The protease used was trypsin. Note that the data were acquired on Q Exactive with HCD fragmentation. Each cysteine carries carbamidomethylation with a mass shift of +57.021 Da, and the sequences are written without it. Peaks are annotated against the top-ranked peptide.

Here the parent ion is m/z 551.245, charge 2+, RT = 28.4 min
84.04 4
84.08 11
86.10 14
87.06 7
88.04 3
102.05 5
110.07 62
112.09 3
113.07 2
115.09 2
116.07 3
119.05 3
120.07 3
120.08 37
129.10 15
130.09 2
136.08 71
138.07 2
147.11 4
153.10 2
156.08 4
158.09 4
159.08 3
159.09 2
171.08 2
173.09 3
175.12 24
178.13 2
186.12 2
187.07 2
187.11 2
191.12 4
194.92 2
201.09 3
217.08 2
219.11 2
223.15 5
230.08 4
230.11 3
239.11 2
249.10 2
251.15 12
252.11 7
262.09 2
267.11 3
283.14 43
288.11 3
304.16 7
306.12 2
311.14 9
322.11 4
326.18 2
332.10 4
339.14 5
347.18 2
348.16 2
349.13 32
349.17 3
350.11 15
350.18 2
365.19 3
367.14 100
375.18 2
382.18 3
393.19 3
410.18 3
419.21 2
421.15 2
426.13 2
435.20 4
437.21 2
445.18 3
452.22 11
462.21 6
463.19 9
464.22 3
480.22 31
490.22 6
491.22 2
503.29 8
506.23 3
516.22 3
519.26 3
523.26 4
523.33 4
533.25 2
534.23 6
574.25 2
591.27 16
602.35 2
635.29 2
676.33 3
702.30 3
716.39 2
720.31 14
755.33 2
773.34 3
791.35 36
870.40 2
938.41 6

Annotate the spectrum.
84.04 (imm(E-H2O)), 102.05 (imm(E)), 112.09 (imm(R-NH3)), 120.08 (imm(F)), 136.08 (imm(Y)), 158.09 (y1-NH3), 175.12 (y1), 283.14 (a2), 304.16 (y2), 311.14 (b2), 382.18 (b3), 490.22 (y4), 574.25 (y5-NH3), 591.27 (y5), 702.30 (y6-H2O), 720.31 (y6), 773.34 (y7-H2O), 791.35 (y7), 938.41 (y8)

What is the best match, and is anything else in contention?
YFAETGEER (prob. 0.99)

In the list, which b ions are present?
b2 and b3.

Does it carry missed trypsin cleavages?
None were missed.

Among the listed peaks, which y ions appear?
y1, y2, y4, y5, y6, y7 and y8.

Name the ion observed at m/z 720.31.
The ion y6 accounts for m/z 720.31: the last 6 residues (ETGEER), charge 1+.